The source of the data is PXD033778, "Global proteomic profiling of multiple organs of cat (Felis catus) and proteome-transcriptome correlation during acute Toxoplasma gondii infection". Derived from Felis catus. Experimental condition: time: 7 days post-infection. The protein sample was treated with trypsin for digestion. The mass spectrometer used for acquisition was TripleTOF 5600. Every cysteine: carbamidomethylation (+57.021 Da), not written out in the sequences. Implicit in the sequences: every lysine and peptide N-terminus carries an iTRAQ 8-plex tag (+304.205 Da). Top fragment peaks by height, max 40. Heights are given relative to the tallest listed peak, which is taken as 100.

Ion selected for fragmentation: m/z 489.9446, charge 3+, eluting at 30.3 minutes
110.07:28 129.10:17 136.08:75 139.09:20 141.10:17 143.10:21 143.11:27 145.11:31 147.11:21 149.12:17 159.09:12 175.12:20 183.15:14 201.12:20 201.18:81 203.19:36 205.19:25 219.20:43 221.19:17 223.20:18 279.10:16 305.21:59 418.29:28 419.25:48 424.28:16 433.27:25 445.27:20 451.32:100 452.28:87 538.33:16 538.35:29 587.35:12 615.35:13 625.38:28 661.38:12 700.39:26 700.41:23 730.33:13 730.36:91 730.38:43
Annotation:
451.32: y1
538.35: y2
625.38: y3
452.28: b1
615.35: b2
730.38: b3
424.28: a1
587.35: a2
136.08: imm. Y
305.21: tag ion
Suggested sequence: FYDLSSK
Confidence: 99%
Close rivals: n/a
Modifications: only the fixed ones
Elemental formula: C54[13C]14H106N14[15N]2O19
Theoretical neutral mass: 1466.8231 Da
Share of listed intensity explained: 37%
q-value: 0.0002
Neutral mass: 1466.812 Da
Order not shown by the fragments: none